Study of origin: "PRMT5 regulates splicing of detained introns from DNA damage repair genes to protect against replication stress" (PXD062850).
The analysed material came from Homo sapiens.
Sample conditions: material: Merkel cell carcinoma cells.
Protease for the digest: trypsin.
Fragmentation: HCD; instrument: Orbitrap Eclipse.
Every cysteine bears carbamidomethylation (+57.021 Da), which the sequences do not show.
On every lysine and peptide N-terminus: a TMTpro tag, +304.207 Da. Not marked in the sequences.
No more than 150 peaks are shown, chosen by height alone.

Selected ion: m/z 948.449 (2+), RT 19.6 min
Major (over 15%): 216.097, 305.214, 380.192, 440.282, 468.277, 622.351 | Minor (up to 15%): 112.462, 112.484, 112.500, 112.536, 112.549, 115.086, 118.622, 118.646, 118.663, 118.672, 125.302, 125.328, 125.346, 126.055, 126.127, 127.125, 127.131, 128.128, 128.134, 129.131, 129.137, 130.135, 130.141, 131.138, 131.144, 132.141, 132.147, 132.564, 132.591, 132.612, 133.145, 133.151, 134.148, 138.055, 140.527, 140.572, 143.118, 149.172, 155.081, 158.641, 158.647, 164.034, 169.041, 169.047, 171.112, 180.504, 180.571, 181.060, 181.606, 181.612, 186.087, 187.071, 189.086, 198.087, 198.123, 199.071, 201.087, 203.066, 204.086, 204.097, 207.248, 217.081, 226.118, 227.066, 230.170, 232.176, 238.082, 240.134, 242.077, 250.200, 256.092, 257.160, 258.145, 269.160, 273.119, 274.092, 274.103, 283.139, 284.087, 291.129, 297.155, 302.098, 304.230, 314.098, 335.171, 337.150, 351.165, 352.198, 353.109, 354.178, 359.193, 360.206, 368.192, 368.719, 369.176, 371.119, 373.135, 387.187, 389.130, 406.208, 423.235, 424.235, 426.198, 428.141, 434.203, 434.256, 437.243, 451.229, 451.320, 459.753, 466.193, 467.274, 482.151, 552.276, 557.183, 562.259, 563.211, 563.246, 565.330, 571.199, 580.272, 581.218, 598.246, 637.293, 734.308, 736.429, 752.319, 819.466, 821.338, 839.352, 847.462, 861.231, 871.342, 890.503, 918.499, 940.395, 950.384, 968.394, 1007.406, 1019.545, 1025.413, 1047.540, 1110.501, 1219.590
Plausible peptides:
1. YPGPQAEGDSEGLSQG | 99%
Modified residues: only the fixed ones | Intensity explained: 69% | Bond coverage: 9 of 15 | Termini: one end was not made by the enzyme | Residues the ladder does not order: P4-Q5, G8-D9, S10-L13, Q15-G16
Labelled peaks: reporter 126.13, reporter 127.13, reporter 127.13, reporter 128.13, reporter 128.13, reporter 129.13, reporter 129.14, reporter 130.14, reporter 130.14, reporter 131.14, reporter 131.14, reporter 132.14, reporter 132.15, reporter 133.15, reporter 133.15, reporter 134.15, int. GL-CO 143.12, int. PG 155.08, int. GL 171.11, y2-H2O+ 186.09, y2-NH3+ 187.07, int. SE-CO 189.09, int. SQ-H2O 198.09, int. PQ-CO 198.12, int. SE-H2O 199.07, int. AE 201.09, int. DS 203.07, y2+ 204.10, int. SQ 216.10, int. SE 217.08, int. PQ 226.12, int. GLS-H2O 240.13, int. GLS 258.15, y3-H2O+ 273.12, y3-NH3+ 274.10, int. GPQ 283.14, int. EGD-H2O 284.09, y3+ 291.13, int. PQA 297.16, int. EGD 302.10, tag ion 305.21, int. GPQA 354.18, int. AEGD 373.14, int. PGPQ 380.19, y4-NH3+ 387.19, int. EGDS 389.13, int. PQAE 426.20, a1+ 440.28, int. PGPQA 451.23, b1+ 468.28, b2+ 565.33, int. PGPQAE 580.27, int. PQAEGD 598.25, b3+ 622.35, a5+ 819.47, b5+ 847.46, a6+ 890.50, b6+ 918.50, a7+ 1019.55, b7+ 1047.54, b9+ 1219.59